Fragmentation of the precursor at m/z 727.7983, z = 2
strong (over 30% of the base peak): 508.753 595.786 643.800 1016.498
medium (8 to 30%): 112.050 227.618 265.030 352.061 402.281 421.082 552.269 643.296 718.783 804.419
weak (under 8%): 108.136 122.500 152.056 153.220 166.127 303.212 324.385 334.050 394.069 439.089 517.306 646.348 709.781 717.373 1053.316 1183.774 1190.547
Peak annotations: 303.212 y2 +RK, 402.281 y3 +V, 517.306 y4 +D, 646.348 y5 +E, 804.419 y7 +SA, 1016.498 y9 +PD, 508.753 y9^2, 552.269 y10^2 +S, 1190.547 y11 +S, 595.786 y11^2, 265.030 b2 +C[+45.9877]D, 352.061 b3 +S, 439.089 b4 +S, 1053.316 b10, 334.050 b3-H2O, 421.082 b4-H2O, 718.783 prec-H2O^2
Possible sequences: {"C[+45.9877]DSSPDSAEDVRK": "almost certain"}
Mods: methylthio (MMTS) blocking on C1 | Theoretical neutral mass: 1453.5813 Da | Precursor error: +0.5 ppm | Explained intensity: 58% | Cleavages seen: 8 of 12 | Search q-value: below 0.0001

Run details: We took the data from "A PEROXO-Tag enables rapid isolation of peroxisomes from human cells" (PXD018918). The sample was obtained from Homo sapiens. Conditions of this sample: strain: HEK293T; material: whole-cell lysate; extract: none (whole-cell digest); pool: Control-PEROXO and HA-PEROXO cells combined, high pH fractionated. The digest was prepared with trypsin. Acquired on Q Exactive HF-X.